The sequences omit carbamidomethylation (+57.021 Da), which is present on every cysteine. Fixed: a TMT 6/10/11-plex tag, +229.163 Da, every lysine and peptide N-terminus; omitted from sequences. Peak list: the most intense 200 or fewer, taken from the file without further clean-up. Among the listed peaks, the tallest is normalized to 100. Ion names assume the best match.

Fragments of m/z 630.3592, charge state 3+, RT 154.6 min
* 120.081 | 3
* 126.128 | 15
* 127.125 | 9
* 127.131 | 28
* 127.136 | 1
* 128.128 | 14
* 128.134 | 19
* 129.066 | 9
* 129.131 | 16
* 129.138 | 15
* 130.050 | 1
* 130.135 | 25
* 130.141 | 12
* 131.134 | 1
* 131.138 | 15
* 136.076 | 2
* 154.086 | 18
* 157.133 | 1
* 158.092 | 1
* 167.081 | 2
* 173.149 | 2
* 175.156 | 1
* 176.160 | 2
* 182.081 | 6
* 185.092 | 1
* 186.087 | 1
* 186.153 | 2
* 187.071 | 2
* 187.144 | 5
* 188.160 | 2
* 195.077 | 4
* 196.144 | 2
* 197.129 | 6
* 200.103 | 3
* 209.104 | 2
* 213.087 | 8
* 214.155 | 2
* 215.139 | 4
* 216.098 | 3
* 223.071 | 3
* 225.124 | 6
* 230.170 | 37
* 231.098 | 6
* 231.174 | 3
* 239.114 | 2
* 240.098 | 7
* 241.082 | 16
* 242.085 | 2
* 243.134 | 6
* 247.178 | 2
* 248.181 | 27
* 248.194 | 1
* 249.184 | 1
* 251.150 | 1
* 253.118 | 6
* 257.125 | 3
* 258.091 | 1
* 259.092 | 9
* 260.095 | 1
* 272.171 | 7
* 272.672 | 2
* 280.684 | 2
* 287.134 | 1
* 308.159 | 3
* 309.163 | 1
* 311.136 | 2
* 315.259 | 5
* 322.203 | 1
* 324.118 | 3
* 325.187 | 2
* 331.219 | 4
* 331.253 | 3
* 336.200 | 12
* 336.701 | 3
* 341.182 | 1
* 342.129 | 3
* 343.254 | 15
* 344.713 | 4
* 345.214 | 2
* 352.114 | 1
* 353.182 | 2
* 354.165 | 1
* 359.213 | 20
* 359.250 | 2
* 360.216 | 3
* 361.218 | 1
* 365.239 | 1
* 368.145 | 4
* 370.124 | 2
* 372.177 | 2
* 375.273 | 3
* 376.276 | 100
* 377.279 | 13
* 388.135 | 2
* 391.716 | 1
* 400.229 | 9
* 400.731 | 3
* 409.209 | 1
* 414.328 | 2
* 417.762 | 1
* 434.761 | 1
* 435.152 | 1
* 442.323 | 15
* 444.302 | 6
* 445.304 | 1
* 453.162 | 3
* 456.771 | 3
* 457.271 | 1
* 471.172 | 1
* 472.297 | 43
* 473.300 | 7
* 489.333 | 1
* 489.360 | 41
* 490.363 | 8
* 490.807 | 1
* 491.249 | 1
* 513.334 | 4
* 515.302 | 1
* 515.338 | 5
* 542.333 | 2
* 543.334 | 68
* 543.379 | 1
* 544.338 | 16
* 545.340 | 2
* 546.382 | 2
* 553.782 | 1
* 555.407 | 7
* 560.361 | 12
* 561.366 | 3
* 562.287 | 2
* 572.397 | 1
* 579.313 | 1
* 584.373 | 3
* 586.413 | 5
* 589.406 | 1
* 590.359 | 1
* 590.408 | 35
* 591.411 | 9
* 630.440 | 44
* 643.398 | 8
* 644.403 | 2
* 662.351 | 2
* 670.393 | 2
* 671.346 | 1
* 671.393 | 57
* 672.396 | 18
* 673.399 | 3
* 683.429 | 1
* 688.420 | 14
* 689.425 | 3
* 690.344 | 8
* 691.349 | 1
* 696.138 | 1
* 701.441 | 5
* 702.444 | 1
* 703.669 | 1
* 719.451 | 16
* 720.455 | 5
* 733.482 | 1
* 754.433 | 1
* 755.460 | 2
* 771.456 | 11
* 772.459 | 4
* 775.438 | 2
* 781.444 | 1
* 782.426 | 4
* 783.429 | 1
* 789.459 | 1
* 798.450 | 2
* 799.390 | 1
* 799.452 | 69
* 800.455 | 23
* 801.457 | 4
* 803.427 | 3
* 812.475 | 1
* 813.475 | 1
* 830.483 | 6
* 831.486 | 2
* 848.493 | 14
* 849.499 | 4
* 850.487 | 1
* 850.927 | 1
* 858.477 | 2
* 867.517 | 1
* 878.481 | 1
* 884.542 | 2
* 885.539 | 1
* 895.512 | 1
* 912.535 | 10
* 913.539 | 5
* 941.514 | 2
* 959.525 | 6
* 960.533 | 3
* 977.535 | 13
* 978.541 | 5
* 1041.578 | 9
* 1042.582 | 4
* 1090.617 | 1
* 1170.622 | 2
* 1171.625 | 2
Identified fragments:
mz,ion
376.276,y1
489.360,y2
590.408,y3
719.451,y4
848.493,y5
977.535,y6
1090.617,y7
359.213,b1
472.297,b2
543.334,b3
671.393,b4
799.452,b5
912.535,b6
1041.578,b7
1170.622,b8
359.250,y1-NH3
572.397,y3-H2O
701.441,y4-H2O
830.483,y5-H2O
959.525,y6-H2O
781.444,b5-H2O
782.426,b5-NH3
895.512,b6-NH3
331.219,a1
444.302,a2
515.338,a3
643.398,a4
771.456,a5
884.542,a6
187.144,TI-CO internal
197.129,TI-H2O internal
200.103,AQ internal
213.087,ET-H2O internal
215.139,TI internal
225.124,IE-H2O internal
231.098,ET internal
241.082,EE-H2O internal
243.134,IE internal
257.125,QQ internal
259.092,EE internal
354.165,IEE-H2O internal
370.124,EEE-H2O internal
372.177,IEE internal
388.135,EEE internal
230.170,tag ion
126.128,reporter
127.125,reporter
127.131,reporter
127.136,reporter
128.128,reporter
128.134,reporter
129.131,reporter
129.138,reporter
130.135,reporter
130.141,reporter
131.134,reporter
131.138,reporter
231.174,tag ion isotope
242.085,EE-H2O internal isotope
260.095,EE internal isotope
360.216,b1 isotope
361.218,b1 2nd isotope
377.279,y1 isotope
445.304,a2 isotope
473.300,b2 isotope
490.363,y2 isotope
544.338,b3 isotope
545.340,b3 2nd isotope
591.411,y3 isotope
644.403,a4 isotope
672.396,b4 isotope
673.399,b4 2nd isotope
702.444,y4-H2O isotope
720.455,y4 isotope
772.459,a5 isotope
783.429,b5-NH3 isotope
800.455,b5 isotope
801.457,b5 2nd isotope
831.486,y5-H2O isotope
849.499,y5 isotope
885.539,a6 isotope
913.539,b6 isotope
960.533,y6-H2O isotope
978.541,y6 isotope
1042.582,b7 isotope
1171.625,b8 isotope
Best hit: ELAQQIEEETIK [0.99]
Modified residues: only the fixed ones
Elemental formula: C77[13C]8H143N17[15N]2O28
Mass error: -0.1 ppm
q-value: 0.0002
Organism: Homo sapiens
Observed mass: 1888.056 Da

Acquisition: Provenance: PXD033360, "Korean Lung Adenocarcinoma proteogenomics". The sample under study is from Homo sapiens. Cleaved with trypsin. Mass spectrometer Q Exactive, fragmentation HCD.